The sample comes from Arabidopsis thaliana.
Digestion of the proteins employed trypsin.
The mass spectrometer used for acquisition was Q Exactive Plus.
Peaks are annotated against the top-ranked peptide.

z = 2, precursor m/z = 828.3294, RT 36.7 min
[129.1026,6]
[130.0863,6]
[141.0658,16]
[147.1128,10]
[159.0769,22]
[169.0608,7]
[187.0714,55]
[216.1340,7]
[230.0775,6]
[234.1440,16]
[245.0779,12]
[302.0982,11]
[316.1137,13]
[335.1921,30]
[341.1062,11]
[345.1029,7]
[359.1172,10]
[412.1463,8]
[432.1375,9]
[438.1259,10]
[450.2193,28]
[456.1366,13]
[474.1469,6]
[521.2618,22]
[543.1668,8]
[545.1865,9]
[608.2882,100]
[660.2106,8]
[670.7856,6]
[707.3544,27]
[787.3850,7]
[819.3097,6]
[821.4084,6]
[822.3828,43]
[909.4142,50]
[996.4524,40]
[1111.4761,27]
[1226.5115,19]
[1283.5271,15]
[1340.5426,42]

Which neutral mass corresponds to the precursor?
From (m/z − 1.00728) × 2 we get 1654.644 Da.

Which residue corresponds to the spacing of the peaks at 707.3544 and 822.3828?
The gap equals 115.0284 and corresponds to asparagine (N) with deamidation, which has a residue mass of 115.0269.

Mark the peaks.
[(129.1026, "y1-H2O"), (130.0863, "y1-NH3"), (147.1128, "y1"), (159.0769, "a2"), (169.0608, "b2-H2O"), (187.0714, "b2"), (216.1340, "y2-H2O"), (230.0775, "int. GGD"), (234.1440, "y2"), (245.0779, "int. DE"), (302.0982, "int. DEG"), (316.1137, "b3"), (335.1921, "y3"), (345.1029, "int. GGDD"), (359.1172, "int. DEGG"), (412.1463, "b5-H2O"), (450.2193, "y4"), (521.2618, "y5"), (545.1865, "b6"), (608.2882, "y6"), (660.2106, "b7"), (707.3544, "y7"), (822.3828, "y8"), (909.4142, "y9"), (996.4524, "y10"), (1111.4761, "y11"), (1226.5115, "y12"), (1283.5271, "y13"), (1340.5426, "y14")]

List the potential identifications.
ADEGGDDSSN[+0.9840]VSADTSK
Assignment confidence: secure
Also possible: none

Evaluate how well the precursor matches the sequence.
Against the calculated m/z of 828.3294, the error is 0.0 ppm.

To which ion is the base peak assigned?
At m/z 608.2882 the ion is y6, which denotes the last 6 residues (SADTSK), charge 1+.

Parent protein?
Clustered mitochondria protein (FMT, F4J5S1), residues 702 to 718 (other genes whose proteins hold it: 5).

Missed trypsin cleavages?
There are none.